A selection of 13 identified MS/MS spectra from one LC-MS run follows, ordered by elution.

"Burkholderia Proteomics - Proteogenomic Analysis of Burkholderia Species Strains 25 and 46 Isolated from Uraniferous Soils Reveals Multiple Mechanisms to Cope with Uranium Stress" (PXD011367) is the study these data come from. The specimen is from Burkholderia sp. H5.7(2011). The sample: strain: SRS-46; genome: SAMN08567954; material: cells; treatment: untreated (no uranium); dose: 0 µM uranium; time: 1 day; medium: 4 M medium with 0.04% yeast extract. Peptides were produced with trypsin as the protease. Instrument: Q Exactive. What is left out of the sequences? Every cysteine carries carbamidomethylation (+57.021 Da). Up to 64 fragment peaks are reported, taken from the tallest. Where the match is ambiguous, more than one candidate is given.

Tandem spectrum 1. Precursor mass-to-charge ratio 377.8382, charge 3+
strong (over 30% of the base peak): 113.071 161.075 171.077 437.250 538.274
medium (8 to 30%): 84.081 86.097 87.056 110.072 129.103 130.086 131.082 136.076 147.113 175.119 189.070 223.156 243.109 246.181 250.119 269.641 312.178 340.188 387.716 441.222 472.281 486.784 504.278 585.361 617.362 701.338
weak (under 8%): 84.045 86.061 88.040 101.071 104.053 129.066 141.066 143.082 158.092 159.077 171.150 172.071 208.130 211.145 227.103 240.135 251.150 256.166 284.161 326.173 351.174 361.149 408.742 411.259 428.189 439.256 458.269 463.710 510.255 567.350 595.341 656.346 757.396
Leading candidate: GMAGNYPEHR
Conf.: very high
PTMs: none; Precursor mass error: +0.0 ppm; Matched intensity: 35%
What each peak is: imm(E-H2O) 84.045, imm(N) 87.056, imm(M) 104.053, imm(H) 110.072, imm(Y) 136.076, y1-NH3 158.092, a2 161.075, y1 175.119, b2 189.070, int AGN 243.109, y4(2+) 269.641, y2 312.178, y5(2+) 351.174, y7-NH3(2+) 428.189, y3 441.222, y8-NH3(2+) 463.710, y4 538.274, y5 701.338

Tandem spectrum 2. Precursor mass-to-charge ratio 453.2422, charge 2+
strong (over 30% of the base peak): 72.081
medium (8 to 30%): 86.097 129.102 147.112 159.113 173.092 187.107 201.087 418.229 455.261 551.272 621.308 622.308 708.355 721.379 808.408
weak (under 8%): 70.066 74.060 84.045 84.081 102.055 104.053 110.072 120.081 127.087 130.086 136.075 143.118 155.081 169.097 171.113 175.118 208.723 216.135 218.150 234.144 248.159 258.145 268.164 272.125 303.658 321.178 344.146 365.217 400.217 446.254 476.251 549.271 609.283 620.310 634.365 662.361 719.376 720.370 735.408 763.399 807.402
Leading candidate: VSVAMPSSK
Conf.: very high
PTMs: none; Precursor mass error: +1.2 ppm; Matched intensity: 56%
What each peak is: imm(P) 70.066, imm(V) 72.081, imm(K-NH3) 84.081, imm(M) 104.053, y1-H2O 129.102, y1-NH3 130.086, int VA-CO 143.118, y1 147.112, a2 159.113, b2-H2O 169.097, int VA 171.113, b2 187.107, y2-H2O 216.135, y2 234.144, int SVA 258.145, b3-H2O 268.164, int PSS 272.125, y3 321.178, y4-H2O 400.217, y4 418.229, y5 549.271, y6 620.310, y7 719.376

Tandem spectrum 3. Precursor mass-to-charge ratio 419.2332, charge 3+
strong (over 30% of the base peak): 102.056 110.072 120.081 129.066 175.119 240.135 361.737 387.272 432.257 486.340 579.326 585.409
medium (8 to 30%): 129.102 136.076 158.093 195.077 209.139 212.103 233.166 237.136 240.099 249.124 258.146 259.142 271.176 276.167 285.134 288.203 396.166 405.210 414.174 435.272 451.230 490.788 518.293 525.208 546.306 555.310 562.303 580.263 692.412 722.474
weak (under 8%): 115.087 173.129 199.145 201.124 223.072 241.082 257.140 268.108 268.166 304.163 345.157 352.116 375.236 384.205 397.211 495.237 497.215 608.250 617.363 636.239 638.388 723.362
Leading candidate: EQEFHVVVLR
Conf.: very high
PTMs: none; Precursor mass error: +4.5 ppm; Matched intensity: 51%; Source protein: DUF2169 domain-containing protein (E3D37_24100, A0AAX2RIH1); Position in protein: 21-30
What each peak is: a1 102.056, imm(H) 110.072, imm(F) 120.081, y1-NH3 158.093, y1 175.119, int VV 199.145, int HV-CO 209.139, int HV 237.136, b2-H2O 240.099, b2-NH3 241.082, int FH-CO 257.140, y2-NH3 271.176, int FH 285.134, y2 288.203, y6(2+) 361.737, int FHV 384.205, y3 387.272, y7(2+) 435.272, y4 486.340, y8-H2O(2+) 490.788, y9-NH3(2+) 555.310, y5 585.409, y6 722.474

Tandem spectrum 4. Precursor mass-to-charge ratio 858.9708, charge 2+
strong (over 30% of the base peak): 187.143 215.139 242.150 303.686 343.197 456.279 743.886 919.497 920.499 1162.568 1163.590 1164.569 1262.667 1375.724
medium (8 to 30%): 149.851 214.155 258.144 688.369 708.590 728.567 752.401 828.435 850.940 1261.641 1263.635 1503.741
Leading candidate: TIQLVNEPGRYGLEK
Conf.: high
PTMs: none; Precursor mass error: +3.7 ppm; Matched intensity: 39%
What each peak is: a2 187.143, b2 215.139, y2-H2O 258.144, b3 343.197, b4 456.279, y8 919.497, y10 1162.568, y11 1261.641

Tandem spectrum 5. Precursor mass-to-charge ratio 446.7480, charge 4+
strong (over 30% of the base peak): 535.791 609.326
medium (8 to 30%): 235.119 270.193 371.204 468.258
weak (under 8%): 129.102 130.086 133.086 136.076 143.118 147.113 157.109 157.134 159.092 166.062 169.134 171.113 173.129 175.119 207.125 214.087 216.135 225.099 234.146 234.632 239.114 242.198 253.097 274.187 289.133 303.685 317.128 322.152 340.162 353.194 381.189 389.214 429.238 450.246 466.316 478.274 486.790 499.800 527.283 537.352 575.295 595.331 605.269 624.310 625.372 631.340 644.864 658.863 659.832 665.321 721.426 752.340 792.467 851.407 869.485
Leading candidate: RIPVAFRDDFVPHSK
Conf.: very high
PTMs: none; Precursor mass error: +5.6 ppm; Matched intensity: 78%
What each peak is: y1-H2O 129.102, y1-NH3 130.086, int VA-CO 143.118, y1 147.113, int VA 171.113, b3-H2O(2+) 175.119, int PH-CO 207.125, y2-H2O 216.135, int HS 225.099, y2 234.146, y4(2+) 234.632, int PH 235.119, a2 242.198, b2 270.193, int PHS 322.152, y3-H2O 353.194, y3 371.204, y4-H2O 450.246, b4 466.316, y4 468.258, b8(2+) 478.274, b9-NH3(2+) 527.283, b9(2+) 535.791, b5 537.352, b10(2+) 609.326, y10(2+) 624.310, b11(2+) 658.863, y11(2+) 659.832

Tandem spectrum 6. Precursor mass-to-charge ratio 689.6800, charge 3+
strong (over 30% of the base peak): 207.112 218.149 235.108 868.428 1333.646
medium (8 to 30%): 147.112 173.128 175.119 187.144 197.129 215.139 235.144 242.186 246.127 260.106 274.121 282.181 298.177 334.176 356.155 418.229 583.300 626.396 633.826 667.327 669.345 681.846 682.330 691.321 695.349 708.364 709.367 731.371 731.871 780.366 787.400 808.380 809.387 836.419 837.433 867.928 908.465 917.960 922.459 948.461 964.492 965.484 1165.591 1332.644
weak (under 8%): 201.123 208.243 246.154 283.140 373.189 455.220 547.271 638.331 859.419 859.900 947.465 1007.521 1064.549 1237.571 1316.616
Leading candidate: AYVCLKPGQEINFEAEAK
Conf.: very high
PTMs: only the fixed ones; Precursor mass error: +1.9 ppm; Matched intensity: 31%; Source protein: Large ribosomal subunit protein uL23 (rplW, A0A081V0Y4); Position in protein: 87-104
What each peak is: y1 147.112, y2-NH3 201.123, a2 207.112, y2 218.149, b2 235.108, int PGQ 283.140, b3 334.176, int VCL 373.189, y4 418.229, y5 547.271, y7 808.380, y12 1332.644

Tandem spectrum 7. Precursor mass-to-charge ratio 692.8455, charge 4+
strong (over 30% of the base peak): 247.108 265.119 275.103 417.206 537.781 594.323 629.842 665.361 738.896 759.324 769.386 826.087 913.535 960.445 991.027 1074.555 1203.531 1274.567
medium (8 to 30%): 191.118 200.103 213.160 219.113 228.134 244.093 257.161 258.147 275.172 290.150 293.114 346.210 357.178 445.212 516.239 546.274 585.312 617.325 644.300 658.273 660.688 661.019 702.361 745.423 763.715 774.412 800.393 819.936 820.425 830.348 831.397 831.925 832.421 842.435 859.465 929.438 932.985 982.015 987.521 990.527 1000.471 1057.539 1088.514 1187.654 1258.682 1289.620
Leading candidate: EYGITREEQDAFAALSQNKAEAAQK
Conf.: very high
PTMs: none; Precursor mass error: +4.2 ppm; Matched intensity: 64%
What each peak is: int AF-CO 191.118, int AQ 200.103, int AF 219.113, int QD 244.093, y2-H2O 257.161, y2-NH3 258.147, a2 265.119, b2-H2O 275.103, y2 275.172, int AFA 290.150, b2 293.114, y3 346.210, b4-H2O 445.212, int TREE 516.239, y10(2+) 537.781, y11-H2O(2+) 585.312, y11(2+) 594.323, y6 617.325, y12(2+) 629.842, y13(2+) 665.361, b6-H2O 702.361, y14(2+) 738.896, y7 745.423, y21(3+) 769.386, y15(2+) 774.412, y23(3+) 826.087, b7-H2O 831.397, y16(2+) 831.925, y16(2+) 13C 832.421, y8-NH3 842.435, y8 859.465, b8-H2O 960.445, y9 987.521, y10 1074.555, b10-H2O 1203.531, y12 1258.682, b11-H2O 1274.567

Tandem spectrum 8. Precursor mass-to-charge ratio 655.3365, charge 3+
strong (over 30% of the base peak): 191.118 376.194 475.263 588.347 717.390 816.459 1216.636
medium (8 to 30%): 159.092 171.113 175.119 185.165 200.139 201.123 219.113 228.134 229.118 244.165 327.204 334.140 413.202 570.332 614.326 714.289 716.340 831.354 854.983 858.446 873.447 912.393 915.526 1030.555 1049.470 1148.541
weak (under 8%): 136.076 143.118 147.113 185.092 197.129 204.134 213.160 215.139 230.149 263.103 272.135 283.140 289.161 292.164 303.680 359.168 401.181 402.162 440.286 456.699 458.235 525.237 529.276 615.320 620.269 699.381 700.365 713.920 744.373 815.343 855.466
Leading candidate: AFDANTKWDVVEIVSNR
Conf.: very high
PTMs: none; Precursor mass error: +3.9 ppm; Matched intensity: 74%
What each peak is: imm(W) 159.092, y1 175.119, int IV-CO 185.165, a2 191.118, int VE-CO 201.123, int IV 213.160, b2 219.113, int VE 229.118, int TK 230.149, int FD 263.103, y2-NH3 272.135, y2 289.161, b3 334.140, y3-NH3 359.168, y3 376.194, int WDV 401.181, int DANT 402.162, y4-NH3 458.235, y4 475.263, b9(2+) 525.237, int KWDV 529.276, y5-H2O 570.332, y5 588.347, b6 620.269, y6-H2O 699.381, y6-NH3 700.365, y6 717.390, y7 816.459, y15(2+) 873.447, y8 915.526, y9 1030.555, b9 1049.470, b10 1148.541, y10 1216.636

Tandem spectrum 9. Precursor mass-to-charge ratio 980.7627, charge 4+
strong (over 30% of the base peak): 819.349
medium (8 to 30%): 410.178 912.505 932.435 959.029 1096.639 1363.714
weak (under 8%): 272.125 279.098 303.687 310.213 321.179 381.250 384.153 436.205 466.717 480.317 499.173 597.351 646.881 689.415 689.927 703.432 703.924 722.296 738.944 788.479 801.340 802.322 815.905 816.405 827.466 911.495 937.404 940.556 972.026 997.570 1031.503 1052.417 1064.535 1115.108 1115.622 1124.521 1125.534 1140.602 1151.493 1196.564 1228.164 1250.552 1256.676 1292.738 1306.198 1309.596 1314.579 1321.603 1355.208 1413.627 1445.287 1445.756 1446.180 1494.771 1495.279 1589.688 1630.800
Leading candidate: IAVTEANKLGVPVIAVVDTNHSPEGVDYVIPGNDDSSK
Conf.: very high
PTMs: none; Precursor mass error: +9.3 ppm; Matched intensity: 68%
What each peak is: int GVD 272.125, int DY 279.098, int PVI 310.213, y3 321.179, int PVIA 381.250, int PGND 384.153, y8(2+) 410.178, y4 436.205, y9(2+) 466.717, int PVIAV 480.317, b12(2+) 597.351, b13(2+) 646.881, b14(2+) 703.432, y7 722.296, b15(2+) 738.944, b16(2+) 788.479, y8-H2O 801.340, y8-NH3 802.322, y8 819.349, b8 827.466, y9 932.435, b9 940.556, b10 997.570, y10 1031.503, b11 1096.639, b22(2+) 1115.108, b24(2+) 1228.164, b25(2+) 1256.676, b26(2+) 1306.198, y12 1309.596, b27-NH3(2+) 1355.208, b27(2+) 1363.714

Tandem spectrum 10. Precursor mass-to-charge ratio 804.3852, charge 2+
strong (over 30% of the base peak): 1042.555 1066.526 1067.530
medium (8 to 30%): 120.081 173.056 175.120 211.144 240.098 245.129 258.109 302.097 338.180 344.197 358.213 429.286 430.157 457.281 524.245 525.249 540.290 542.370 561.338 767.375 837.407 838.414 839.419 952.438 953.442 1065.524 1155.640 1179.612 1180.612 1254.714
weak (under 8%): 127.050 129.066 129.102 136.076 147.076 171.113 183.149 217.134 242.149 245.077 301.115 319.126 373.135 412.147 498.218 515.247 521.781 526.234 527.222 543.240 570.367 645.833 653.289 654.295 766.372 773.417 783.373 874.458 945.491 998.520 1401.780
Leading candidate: GDEQIIDALEGEYR
Conf.: very high
PTMs: none; Precursor mass error: +5.2 ppm; Matched intensity: 18%
What each peak is: imm(Y) 136.076, b2 173.056, y1 175.120, b3 302.097, y2 338.180, int DEQ 373.135, b4-H2O 412.147, b4 430.157, a5 515.247, y4 524.245, b5 543.240, y5 653.289, y6 766.372, y7 837.407, y8 952.438, y9 1065.524

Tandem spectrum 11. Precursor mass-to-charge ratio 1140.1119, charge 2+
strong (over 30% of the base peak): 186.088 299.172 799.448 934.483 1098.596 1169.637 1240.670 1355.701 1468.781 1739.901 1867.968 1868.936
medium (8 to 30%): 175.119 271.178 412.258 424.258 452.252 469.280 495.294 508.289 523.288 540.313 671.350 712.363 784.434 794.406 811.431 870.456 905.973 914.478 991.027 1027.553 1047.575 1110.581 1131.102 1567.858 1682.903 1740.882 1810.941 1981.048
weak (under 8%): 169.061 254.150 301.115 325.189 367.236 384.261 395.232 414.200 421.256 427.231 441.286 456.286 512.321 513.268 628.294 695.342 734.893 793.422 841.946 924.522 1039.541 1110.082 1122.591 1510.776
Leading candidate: ANLLGAGDVLDAAALDKYSFVR
Conf.: very high
PTMs: none; Precursor mass error: +5.9 ppm; Matched intensity: 89%
What each peak is: b2-NH3 169.061, y1 175.119, b2 186.088, a3 271.178, b3 299.172, int GAGD 301.115, a4 384.261, b4-NH3 395.232, b4 412.258, y3 421.256, a5 441.286, b5-NH3 452.252, b5 469.280, y4 508.289, a6 512.321, b6-NH3 523.288, b6 540.313, y5 671.350, b8-NH3 695.342, b8 712.363, y13(2+) 734.893, y14(2+) 784.434, b9-H2O 793.422, b9-NH3 794.406, y6 799.448, b9 811.431, y15(2+) 841.946, y16(2+) 870.456, y17(2+) 905.973, y7 914.478, b10 924.522, y18(2+) 934.483, y19(2+) 991.027, y8 1027.553, b11 1039.541, y20(2+) 1047.575, y9 1098.596, b12 1110.581, precursor-H2O(2+) 1131.102, y10 1169.637, y11 1240.670, y12 1355.701, y13 1468.781, y14 1567.858, y15 1682.903, y16 1739.901, y17 1810.941, y18 1867.968, y19 1981.048

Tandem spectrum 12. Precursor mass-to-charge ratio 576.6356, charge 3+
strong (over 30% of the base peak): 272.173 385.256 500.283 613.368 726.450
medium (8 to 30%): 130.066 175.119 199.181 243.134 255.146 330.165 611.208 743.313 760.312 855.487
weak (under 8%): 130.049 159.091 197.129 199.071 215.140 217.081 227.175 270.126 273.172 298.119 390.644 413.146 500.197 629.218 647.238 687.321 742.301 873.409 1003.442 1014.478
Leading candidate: EWDSELLELLDIPR
Conf.: very high
PTMs: none; Precursor mass error: +4.2 ppm; Matched intensity: 85%; Source protein: Glycerol kinase (glpK, A0AAP4RHL5); Position in protein: 198-211
What each peak is: imm(W) 159.091, y1 175.119, int SE-H2O 199.071, int LL-CO 199.181, int EL-CO 215.140, int SE 217.081, int LL 227.175, int EL 243.134, y2-NH3 255.146, y2 272.173, b2-H2O 298.119, int SEL 330.165, y3 385.256, b3-H2O 413.146, y4 500.283, y5 613.368, b5-H2O 629.218, b5 647.238, y6 726.450, b6-H2O 742.301, b6 760.312, y7 855.487, b7 873.409

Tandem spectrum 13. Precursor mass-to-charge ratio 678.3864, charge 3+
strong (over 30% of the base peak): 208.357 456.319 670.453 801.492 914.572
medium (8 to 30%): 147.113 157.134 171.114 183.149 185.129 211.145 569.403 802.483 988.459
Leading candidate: GDVSSQFLTALLMTLPLVK
Conf.: high
PTMs: none; Precursor mass error: +4.7 ppm; Matched intensity: 80%
What each peak is: y1 147.113, int AL-CO 157.134, int LP-CO 183.149, int AL 185.129, int LP 211.145, y4 456.319, y5 569.403, y6 670.453, y7 801.492, y8 914.572